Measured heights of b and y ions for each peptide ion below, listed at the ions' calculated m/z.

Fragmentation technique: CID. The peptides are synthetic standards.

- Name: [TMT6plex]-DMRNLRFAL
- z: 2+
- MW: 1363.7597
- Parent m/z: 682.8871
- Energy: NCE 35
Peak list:
peak 345.197 / 100 "b1"
peak 445.272 / 20 "y7^2"
peak 508.287 / 50 "b6^2"
peak 510.792 / 999 "y8^2"
peak 581.821 / 30 "b7^2"
peak 617.340 / 90 "b8^2"
peak 619.393 / 30 "y5"
peak 632.339 / 10 "b3"
peak 733.436 / 40 "y6"
peak 746.382 / 10 "b4"
peak 1020.577 / 100 "y8"
$$$$

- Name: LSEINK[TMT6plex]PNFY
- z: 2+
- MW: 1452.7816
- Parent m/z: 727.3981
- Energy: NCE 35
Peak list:
peak 329.150 / 30 "y2"
peak 330.166 / 40 "b3"
peak 443.250 / 30 "b4"
peak 457.779 / 10 "b6^2"
peak 506.277 / 20 "y6^2"
peak 540.245 / 719 "y4"
peak 557.293 / 40 "b5"
peak 563.327 / 80 "b8^2"
peak 627.340 / 140 "y8^2"
peak 636.861 / 410 "b9^2"
peak 670.856 / 50 "y9^2"
peak 897.503 / 190 "y5"
peak 914.551 / 999 "b6"
peak 1011.604 / 230 "b7"
peak 1124.630 / 30 "y7"
peak 1125.646 / 40 "b8"
$$$$

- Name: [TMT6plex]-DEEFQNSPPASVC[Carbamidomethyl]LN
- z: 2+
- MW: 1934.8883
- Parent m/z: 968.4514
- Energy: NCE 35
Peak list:
peak 345.197 / 180 "b1"
peak 406.175 / 130 "y3"
peak 474.240 / 30 "b2"
peak 505.244 / 30 "y4"
peak 592.276 / 80 "y5"
peak 603.282 / 80 "b3"
peak 663.313 / 20 "y6"
peak 750.351 / 100 "b4"
peak 760.366 / 80 "y7"
peak 857.419 / 919 "y8"
peak 878.409 / 180 "b5"
peak 944.451 / 200 "y9"
peak 992.452 / 210 "b6"
peak 1058.494 / 90 "y10"
peak 1079.484 / 999 "b7"
peak 1176.537 / 60 "b8"
peak 1186.552 / 100 "y11"
peak 1273.590 / 20 "b9"
peak 1333.620 / 80 "y12"
peak 1344.627 / 190 "b10"
peak 1431.659 / 100 "b11"
peak 1462.663 / 20 "y13"
peak 1530.727 / 290 "b12"
peak 1591.706 / 50 "y14"
peak 1690.758 / 30 "b13"
$$$$

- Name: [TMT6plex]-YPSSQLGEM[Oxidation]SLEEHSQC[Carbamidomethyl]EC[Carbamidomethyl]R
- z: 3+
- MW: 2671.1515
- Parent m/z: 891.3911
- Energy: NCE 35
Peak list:
peak 335.150 / 272 "y2"
peak 393.234 / 272 "b1"
peak 488.690 / 272 "y7^2"
peak 553.211 / 91 "y8^2"
peak 577.318 / 91 "b3"
peak 624.223 / 272 "y4"
peak 664.350 / 182 "b4"
peak 674.274 / 91 "y10^2"
peak 717.790 / 182 "y11^2"
peak 752.281 / 272 "y5"
peak 791.308 / 272 "y12^2"
peak 792.409 / 454 "b5"
peak 839.313 / 999 "y6"
peak 855.829 / 454 "y13^2"
peak 905.493 / 363 "b6"
peak 917.430 / 272 "b14^2"
peak 940.882 / 182 "y15^2"
peak 960.946 / 363 "b15^2"
peak 962.514 / 363 "b7"
peak 976.372 / 636 "y7"
peak 1024.975 / 91 "b16^2"
peak 1048.427 / 182 "y17^2"
peak 1091.557 / 454 "b8"
peak 1104.991 / 91 "b17^2"
peak 1105.415 / 454 "y8"
peak 1140.470 / 726 "y19^2"
peak 1169.512 / 545 "b18^2"
peak 1234.458 / 636 "y9"
peak 1249.527 / 182 "b19^2"
peak 1434.574 / 91 "y11"
peak 1567.751 / 91 "b12"
$$$$

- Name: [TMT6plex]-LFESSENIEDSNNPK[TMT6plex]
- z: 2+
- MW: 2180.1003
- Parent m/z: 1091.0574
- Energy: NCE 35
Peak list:
peak 343.254 / 90 "b1"
peak 376.276 / 90 "y1"
peak 473.328 / 719 "y2"
peak 490.323 / 130 "b2"
peak 587.371 / 100 "y3"
peak 619.365 / 310 "b3"
peak 701.414 / 60 "y4"
peak 706.397 / 140 "b4"
peak 788.446 / 999 "y5"
peak 793.429 / 100 "b5"
peak 903.473 / 270 "y6"
peak 922.472 / 280 "b6"
peak 1032.516 / 300 "y7"
peak 1036.515 / 370 "b7"
peak 1145.600 / 110 "y8"
peak 1149.599 / 310 "b8"
peak 1259.643 / 200 "y9"
peak 1278.641 / 280 "b9"
peak 1388.686 / 80 "y10"
peak 1393.668 / 919 "b10"
peak 1475.718 / 100 "y11"
peak 1480.700 / 50 "b11"
peak 1562.750 / 190 "y12"
peak 1594.743 / 120 "b12"
peak 1691.792 / 160 "y13"
peak 1708.786 / 340 "b13"
peak 1805.839 / 20 "b14"
peak 1838.861 / 110 "y14"
$$$$

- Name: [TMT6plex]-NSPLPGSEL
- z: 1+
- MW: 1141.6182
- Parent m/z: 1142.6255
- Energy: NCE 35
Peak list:
peak 344.213 / 60 "b1"
peak 431.245 / 190 "b2"
peak 502.251 / 220 "y5"
peak 528.298 / 50 "b3"
peak 615.335 / 10 "y6"
peak 641.382 / 999 "b4"
peak 712.388 / 70 "y7"
peak 738.435 / 20 "b5"
peak 795.456 / 90 "b6"
peak 799.420 / 60 "y8"
peak 882.488 / 190 "b7"
peak 1011.531 / 549 "b8"
$$$$

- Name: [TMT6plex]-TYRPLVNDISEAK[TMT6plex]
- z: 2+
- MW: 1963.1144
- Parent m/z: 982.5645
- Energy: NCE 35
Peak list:
peak 331.218 / 20 "b1"
peak 376.276 / 120 "y1"
peak 446.253 / 10 "y6^2"
peak 447.313 / 250 "y2"
peak 494.281 / 40 "b2"
peak 576.355 / 60 "y3"
peak 594.832 / 70 "b8^2"
peak 609.351 / 30 "y9^2"
peak 650.382 / 110 "b3"
peak 651.374 / 30 "b9^2"
peak 663.387 / 130 "y4"
peak 694.890 / 20 "b10^2"
peak 735.927 / 20 "y11^2"
peak 759.412 / 60 "b11^2"
peak 776.472 / 899 "y5"
peak 794.930 / 30 "b12^2"
peak 817.459 / 60 "y12^2"
peak 860.519 / 20 "b5"
peak 891.498 / 60 "y6"
peak 959.588 / 100 "b6"
peak 1005.541 / 70 "y7"
peak 1073.630 / 60 "b7"
peak 1104.610 / 40 "y8"
peak 1188.657 / 999 "b8"
peak 1301.741 / 60 "b9"
peak 1314.747 / 300 "y10"
peak 1388.774 / 30 "b10"
peak 1517.816 / 190 "b11"
peak 1588.853 / 90 "b12"
$$$$

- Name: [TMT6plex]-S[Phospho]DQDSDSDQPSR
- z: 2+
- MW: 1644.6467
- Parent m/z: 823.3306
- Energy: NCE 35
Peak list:
peak 262.151 / 30 "y2"
peak 359.204 / 150 "y3"
peak 397.169 / 80 "b1"
peak 487.262 / 999 "y4"
peak 512.195 / 280 "b2"
peak 602.289 / 40 "y5"
peak 625.250 / 20 "y11^2"
peak 640.254 / 70 "b3"
peak 689.321 / 709 "y6"
peak 755.281 / 509 "b4"
peak 804.348 / 110 "y7"
peak 842.313 / 10 "b5"
peak 891.380 / 659 "y8"
peak 957.340 / 500 "b6"
peak 1006.407 / 100 "y9"
peak 1044.372 / 30 "b7"
peak 1134.466 / 330 "y10"
peak 1159.399 / 739 "b8"
peak 1249.493 / 110 "y11"
peak 1287.458 / 150 "b9"
$$$$